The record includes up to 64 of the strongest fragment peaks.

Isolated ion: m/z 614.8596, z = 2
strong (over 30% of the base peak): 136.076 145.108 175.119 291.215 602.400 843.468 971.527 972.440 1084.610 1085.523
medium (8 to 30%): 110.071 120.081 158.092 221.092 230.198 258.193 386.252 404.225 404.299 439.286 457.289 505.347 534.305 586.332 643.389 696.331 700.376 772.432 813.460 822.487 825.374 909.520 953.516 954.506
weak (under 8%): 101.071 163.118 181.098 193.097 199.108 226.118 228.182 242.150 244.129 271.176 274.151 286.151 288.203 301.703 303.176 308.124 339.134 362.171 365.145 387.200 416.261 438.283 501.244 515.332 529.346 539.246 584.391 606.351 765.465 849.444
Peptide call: (itraq4)-LQAENLQLR (near certain, 99%)
Modified residues: an iTRAQ 4-plex tag on the N-terminus
Molecular formula: C50[13C]3H93N16[15N]O16
Error: -0.9 ppm
Intensity explained: 39%
Backbone bonds with an ion: 8 of 8
Protein match: ARF GTPase-activating protein GIT1 (Git1, Q68FF6)
Protein positions: 473-481
Measured neutral mass: 1227.705 Da
Residues whose order the peaks leave open: none
Ion assignments: y1 +R 175.12, y2 +L 288.20, y3 +Q 416.26, y4 +L 529.35, y5 +N 643.39, y6 +E 772.43, y7 +A 843.47, y8 +Q 971.53, b1 +(itraq4)-L 258.19, b2 +Q 386.25, b3 +A 457.29, b4 +E 586.33, b5 +N 700.38, b6 +L 813.46, y1-17 158.09, y2-17 271.18, y8-18 953.52, y8-17 954.51, a1 230.20, p-17^2 606.35, Imm-Q 101.07, cleaved tag 145.11

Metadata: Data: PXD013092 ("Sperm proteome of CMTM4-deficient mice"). Source organism: Mus musculus. Sample details: material: sperm; itraq mix: Cmtm4 knockout and wild type. Proteins were subjected to digestion with trypsin. Measurements were performed with Q Exactive as the instrument.